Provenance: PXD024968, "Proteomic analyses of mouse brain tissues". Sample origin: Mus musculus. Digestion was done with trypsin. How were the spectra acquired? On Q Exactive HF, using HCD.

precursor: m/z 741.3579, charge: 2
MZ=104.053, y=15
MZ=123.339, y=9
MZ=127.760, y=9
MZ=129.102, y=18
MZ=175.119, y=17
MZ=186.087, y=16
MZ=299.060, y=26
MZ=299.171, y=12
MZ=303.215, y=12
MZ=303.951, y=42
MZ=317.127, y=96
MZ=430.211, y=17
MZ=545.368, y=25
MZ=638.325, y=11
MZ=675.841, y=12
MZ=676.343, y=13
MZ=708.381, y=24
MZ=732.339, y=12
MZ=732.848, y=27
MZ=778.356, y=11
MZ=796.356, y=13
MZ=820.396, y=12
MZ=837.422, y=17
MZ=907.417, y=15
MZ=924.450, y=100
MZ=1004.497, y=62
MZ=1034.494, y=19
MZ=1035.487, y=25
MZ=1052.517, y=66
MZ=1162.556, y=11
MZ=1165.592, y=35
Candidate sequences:
1. MGQLQSENQYRK 90%
Mods: none; Chemical formula: C61H100N20O21S; Calculated mass: 1480.7093 Da; Mass error: -5.4 ppm; Bond coverage: 7 of 11; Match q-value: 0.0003; Protein's organism: Mus musculus; Neutral mass: 1480.701 Da; Order not fixed by the main ion series: G2-Q3, N8-Y10, R11-K12
Fragment annotation:
- M immonium, 104.053
- y_1-H2O+, 129.102
- int. GQ, 186.087
- int. GQL, 299.171
- y_2+, 303.215
- b_3+, 317.127
- b_4+, 430.211
- y_10-H2O++, 638.325
- y_11++, 675.841
- y_11++ isotope, 676.343
- y_5+, 708.381
- precursor-NH3++, 732.848
- y_6-NH3+, 820.396
- y_6+, 837.422
- y_7-NH3+, 907.417
- y_7+, 924.450
- y_8-H2O+, 1034.494
- y_8-NH3+, 1035.487
- y_8+, 1052.517
- y_9+, 1165.592